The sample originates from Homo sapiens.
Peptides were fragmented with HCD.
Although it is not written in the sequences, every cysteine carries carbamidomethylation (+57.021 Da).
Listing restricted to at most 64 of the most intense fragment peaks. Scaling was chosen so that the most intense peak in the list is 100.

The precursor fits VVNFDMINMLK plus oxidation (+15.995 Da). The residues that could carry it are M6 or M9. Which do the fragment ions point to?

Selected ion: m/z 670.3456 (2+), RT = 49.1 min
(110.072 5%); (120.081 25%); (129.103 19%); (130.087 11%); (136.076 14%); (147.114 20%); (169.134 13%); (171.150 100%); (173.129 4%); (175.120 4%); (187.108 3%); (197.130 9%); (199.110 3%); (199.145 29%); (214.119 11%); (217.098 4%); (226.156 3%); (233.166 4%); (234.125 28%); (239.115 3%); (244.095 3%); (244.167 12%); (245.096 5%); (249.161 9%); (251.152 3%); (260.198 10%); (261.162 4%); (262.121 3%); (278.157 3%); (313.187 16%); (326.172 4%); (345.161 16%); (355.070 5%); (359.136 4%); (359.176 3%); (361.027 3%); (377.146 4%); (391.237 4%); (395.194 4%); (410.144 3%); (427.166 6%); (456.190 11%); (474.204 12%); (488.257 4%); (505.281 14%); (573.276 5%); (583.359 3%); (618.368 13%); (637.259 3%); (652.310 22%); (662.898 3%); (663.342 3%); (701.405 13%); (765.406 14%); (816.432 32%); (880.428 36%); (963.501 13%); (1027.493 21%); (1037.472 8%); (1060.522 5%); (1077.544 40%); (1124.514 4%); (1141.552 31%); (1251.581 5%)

The modification must be on M6, not on M9, to fit y3 at 391.237, y4 at 505.281 and y5 at 618.368. site: M6 | peptide: VVNFDM[Oxidation]INMLK.

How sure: 99%
Peak identities:
147.11  y1
260.20  y2
391.24  y3
505.28  y4
618.37  y5
765.41  y6
880.43  y7
1027.49  y8
1141.55  y9
199.15  b2
313.19  b3
129.10  y1-H2O
130.09  y1-NH3
488.26  y4-NH3
701.41  y6-CH4SO
816.43  y7-CH4SO
963.50  y8-CH4SO
1077.54  y9-CH4SO
1124.51  y9-NH3
171.15  a2
214.12  internal VN
234.13  internal NF-CO
262.12  internal NF
359.18  internal INM
377.15  internal NFD
120.08  imm. F